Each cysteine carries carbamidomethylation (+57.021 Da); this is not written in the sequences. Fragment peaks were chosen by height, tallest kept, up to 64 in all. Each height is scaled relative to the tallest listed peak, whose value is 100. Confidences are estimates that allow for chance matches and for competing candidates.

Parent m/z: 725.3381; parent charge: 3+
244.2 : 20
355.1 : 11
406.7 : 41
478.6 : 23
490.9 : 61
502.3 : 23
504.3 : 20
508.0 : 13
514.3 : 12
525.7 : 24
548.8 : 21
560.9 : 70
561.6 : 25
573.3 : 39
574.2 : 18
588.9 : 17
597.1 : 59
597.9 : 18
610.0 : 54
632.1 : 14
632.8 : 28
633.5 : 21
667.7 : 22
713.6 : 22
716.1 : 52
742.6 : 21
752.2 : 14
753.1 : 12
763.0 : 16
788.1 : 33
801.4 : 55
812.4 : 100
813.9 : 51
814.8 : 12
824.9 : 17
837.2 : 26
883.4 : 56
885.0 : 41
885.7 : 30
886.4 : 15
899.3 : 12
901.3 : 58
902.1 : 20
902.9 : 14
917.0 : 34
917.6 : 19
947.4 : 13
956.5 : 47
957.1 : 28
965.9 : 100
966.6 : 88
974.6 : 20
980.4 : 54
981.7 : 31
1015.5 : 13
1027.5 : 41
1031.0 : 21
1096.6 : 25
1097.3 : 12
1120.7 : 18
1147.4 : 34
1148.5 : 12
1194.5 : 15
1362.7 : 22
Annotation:
965.9,b20++
812.4,y8
560.9,y12-H3PO4++
490.9,y10++
901.3,b19++
883.4,y9
801.4,b17++
980.4,y10
610.0,y12++
716.1,y15++
956.5,b10
1027.5,b11
406.7,y8++
573.3,y5
1147.4,y11
788.1,b18-H3PO4++
632.8,b14-H3PO4++
837.2,b18++
502.3,y4
478.6,b10++
1362.7,b14
548.8,b12-H3PO4++
244.2,y2
597.9,b12++
588.9,b12-H2O++
1194.5,b12
752.2,y16++ or b17-H3PO4++
514.3,b11++
1148.5,y11 iso1
355.1,y3-H2O
Call: KVDAEEAAAAAS[Phospho]PAPAAAEEPK (prob. 99%)
Chemical formula: C89H145N24O37P | Mass error: -0.7 ppm | Explained intensity: 59% | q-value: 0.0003 | Measured neutral mass: 2172.992 Da | Residues the ladder does not order: K1-A7, P15-A17, P21-K22

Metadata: Phosphopeptide-enriched digests of Chlamydomonas cells analysed by LC-MS/MS on an LTQ Orbitrap. Experimental condition: organism: Chlamydomonas reinhardtii; material: cells; genotype: tar1-1 mutant; medium: photoautotrophic, nitrogen-deficient, air with 5% CO2. Protease: trypsin. Instrument = LTQ Orbitrap. Fragments were measured at unit resolution, so match them within 0.5 m/z.